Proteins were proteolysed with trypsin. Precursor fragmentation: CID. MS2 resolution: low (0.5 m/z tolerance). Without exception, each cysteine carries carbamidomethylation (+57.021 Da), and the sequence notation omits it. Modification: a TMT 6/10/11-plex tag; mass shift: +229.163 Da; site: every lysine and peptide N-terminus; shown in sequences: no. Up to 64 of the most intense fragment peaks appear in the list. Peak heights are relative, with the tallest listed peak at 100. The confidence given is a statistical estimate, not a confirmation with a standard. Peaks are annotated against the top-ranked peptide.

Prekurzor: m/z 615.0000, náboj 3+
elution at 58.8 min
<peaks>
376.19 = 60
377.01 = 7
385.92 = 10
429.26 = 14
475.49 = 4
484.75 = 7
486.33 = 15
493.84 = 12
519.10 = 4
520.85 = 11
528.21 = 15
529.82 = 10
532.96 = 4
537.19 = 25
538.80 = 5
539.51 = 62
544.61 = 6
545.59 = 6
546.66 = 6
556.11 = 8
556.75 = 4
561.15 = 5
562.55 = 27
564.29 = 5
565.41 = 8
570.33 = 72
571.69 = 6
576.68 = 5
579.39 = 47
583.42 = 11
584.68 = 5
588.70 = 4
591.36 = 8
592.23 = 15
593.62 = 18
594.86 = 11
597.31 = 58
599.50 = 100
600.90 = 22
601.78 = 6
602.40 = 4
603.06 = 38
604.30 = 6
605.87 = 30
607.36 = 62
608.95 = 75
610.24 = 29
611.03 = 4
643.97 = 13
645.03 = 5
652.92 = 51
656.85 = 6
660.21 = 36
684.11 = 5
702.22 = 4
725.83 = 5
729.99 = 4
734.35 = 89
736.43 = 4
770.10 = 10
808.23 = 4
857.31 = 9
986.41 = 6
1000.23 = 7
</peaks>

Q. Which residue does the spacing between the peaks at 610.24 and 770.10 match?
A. Gap: 159.86 | Match: cysteine (C) with carbamidomethylation | Residue mass: 160.03

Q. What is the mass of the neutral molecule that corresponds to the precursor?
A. Subtract 1.00728 from the m/z and multiply the result by 3: 1841.978 Da.

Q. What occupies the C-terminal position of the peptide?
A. Lysine, i.e. K.

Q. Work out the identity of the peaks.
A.
376.19,y1 +K
539.51,y2 +Y
610.24,y3 +A
770.10,y4 +C
385.92,y4++
857.31,y5 +S
429.26,y5++
660.21,b4
986.41,b7 +PTQ
537.19,b8++ +S
652.92,b10++ +CA
734.35,b11++ +Y
583.42,y8-H2O++
528.21,b8-H2O++
643.97,b10-H2O++
592.23,y8++ or y3-H2O
608.95,precursor-H2O+++
377.01,y1 isotope

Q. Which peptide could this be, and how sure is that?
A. VMSLPTQSCAYK - high

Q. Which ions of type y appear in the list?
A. y1, y2, y3, y4 and y5.

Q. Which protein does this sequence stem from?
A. Syntaxin-binding protein 5 (Stxbp5, Q8K400), residues 926 to 937.

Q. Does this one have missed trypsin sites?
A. The peptide contains none.

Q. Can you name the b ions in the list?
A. b4, b7, b8, b10 and b11.